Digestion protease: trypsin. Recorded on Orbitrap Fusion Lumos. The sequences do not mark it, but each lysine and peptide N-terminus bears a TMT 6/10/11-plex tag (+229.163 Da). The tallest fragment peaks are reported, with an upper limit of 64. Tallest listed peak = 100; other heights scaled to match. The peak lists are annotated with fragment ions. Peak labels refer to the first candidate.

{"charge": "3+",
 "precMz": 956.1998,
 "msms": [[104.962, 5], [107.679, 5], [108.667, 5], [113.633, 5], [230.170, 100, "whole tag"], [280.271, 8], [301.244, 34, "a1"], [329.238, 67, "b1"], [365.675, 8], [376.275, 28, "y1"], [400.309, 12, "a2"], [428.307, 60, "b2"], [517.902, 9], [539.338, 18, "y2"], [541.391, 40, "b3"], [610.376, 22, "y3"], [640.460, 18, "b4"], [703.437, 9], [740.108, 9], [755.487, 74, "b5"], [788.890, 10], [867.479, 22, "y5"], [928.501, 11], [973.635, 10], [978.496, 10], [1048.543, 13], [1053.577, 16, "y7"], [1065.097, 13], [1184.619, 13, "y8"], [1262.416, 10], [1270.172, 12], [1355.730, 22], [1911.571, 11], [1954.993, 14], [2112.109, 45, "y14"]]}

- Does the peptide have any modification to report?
  No, none to report.

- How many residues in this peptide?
  It has 19 residues.

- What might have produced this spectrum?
  VVIVDPETNKEMSVQEAYK
Confidence: 99%

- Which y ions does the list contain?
  y1, y2, y3, y5, y7, y8 and y14.

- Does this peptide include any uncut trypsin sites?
  1 left uncut: after K10.

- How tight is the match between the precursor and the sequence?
  Against the calculated m/z of 956.1995, the error is +0.3 ppm.

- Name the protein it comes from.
  Desmoplakin (DSP, A0A8I3P212), residues 2469 to 2487; it is shared, with other genes numbering 1.